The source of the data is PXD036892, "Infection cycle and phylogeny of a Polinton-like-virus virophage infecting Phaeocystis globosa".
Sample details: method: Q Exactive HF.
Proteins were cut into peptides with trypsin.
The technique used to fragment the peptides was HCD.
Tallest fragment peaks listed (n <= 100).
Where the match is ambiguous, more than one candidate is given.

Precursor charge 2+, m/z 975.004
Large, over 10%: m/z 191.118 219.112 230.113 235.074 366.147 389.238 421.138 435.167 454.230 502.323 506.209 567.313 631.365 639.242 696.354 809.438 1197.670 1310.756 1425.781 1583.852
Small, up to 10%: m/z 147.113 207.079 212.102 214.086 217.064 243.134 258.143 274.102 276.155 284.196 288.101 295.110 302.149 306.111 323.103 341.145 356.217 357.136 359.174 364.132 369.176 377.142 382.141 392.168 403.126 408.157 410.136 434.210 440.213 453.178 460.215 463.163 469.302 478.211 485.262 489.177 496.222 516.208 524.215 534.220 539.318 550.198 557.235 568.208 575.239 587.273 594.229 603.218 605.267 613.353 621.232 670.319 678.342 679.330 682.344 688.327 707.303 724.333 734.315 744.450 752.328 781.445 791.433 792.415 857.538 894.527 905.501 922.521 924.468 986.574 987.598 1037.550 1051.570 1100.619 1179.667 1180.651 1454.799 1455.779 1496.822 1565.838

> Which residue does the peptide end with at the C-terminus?
K = lysine.

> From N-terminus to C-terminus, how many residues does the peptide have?
17 amino acid residues.

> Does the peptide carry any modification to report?
Yes. Modification list: oxidation on M3.

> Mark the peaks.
{"y1 +K": 147.11, "y2 +E": 276.16, "y3 +L": 389.24, "y4 +L": 502.32, "y5 +E": 631.37, "y6 +I": 744.45, "y7 +L": 857.54, "y8 +E": 986.57, "y9 +N": 1100.62, "y10 +P": 1197.67, "y11 +L": 1310.76, "y12 +D": 1425.78, "y13 +A": 1496.82, "y14 +S": 1583.85, "b2 +AF": 219.11, "b3 +M(+15.99)": 366.15, "b4 +S": 453.18, "b5 +A": 524.22, "b6 +D": 639.24, "b7 +L": 752.33, "y2-H2O": 258.14, "y5-H2O": 613.35, "y10-H2O": 1179.67, "y10-NH3": 1180.65, "y14-H2O": 1565.84, "b3-CH4SO": 302.15, "b4-H2O": 435.17, "b5-CH4SO": 460.22, "b5-H2O": 506.21, "b6-H2O": 621.23, "b7-CH4SO": 688.33, "b7-H2O": 734.32, "a2": 191.12, "a5": 496.22, "a7": 724.33, "int. M(+15.99)S-CO": 207.08, "int. PN": 212.10, "int. M(+15.99)S-H2O": 217.06, "int. M(+15.99)S": 235.07, "int. EL": 243.13, "int. SAD": 274.10, "int. M(+15.99)SA-H2O": 288.10, "int. FM(+15.99)": 295.11, "int. M(+15.99)SA": 306.11, "int. PNE": 341.15, "int. ELI": 356.22, "int. FM(+15.99)S-H2O": 364.13, "int. FM(+15.99)S": 382.14, "int. M(+15.99)SAD": 421.14, "int. DLPN": 440.21, "int. LPNE": 454.23, "int. LIEL": 469.30, "int. ELIE": 485.26, "int. PNELI": 567.31, "int. PNELIE": 696.35}

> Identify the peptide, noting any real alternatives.
AFM(+15.99)SADLPNELIELLEK
Confidence: almost certain, 99%

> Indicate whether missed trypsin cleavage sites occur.
No missed cleavages.